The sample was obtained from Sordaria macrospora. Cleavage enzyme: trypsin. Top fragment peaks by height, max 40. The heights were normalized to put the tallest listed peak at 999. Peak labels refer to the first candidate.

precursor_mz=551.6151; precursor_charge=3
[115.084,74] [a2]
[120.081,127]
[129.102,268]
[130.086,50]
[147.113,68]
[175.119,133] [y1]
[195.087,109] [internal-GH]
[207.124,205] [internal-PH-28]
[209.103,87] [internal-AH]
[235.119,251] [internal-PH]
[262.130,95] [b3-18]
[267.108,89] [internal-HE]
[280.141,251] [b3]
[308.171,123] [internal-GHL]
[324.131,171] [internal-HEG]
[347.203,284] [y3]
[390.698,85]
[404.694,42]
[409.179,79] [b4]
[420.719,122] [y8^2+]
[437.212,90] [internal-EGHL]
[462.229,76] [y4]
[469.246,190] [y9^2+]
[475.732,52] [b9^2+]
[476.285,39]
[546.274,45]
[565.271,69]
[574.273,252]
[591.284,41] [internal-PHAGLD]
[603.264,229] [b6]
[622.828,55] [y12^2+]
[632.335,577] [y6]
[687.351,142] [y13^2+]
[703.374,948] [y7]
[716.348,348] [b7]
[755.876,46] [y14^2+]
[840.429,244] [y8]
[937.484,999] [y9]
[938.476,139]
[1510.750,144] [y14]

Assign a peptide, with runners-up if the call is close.
AAHEGHLPHAGLDATR
Certainty: confident
Also possible: nothing close

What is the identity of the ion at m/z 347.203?
m/z 347.203, ion y3, the last 3 residues (ATR), charge 1+.

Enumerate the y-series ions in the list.
y1, y3, y4, y6, y7, y8, y9, y12, y13 and y14.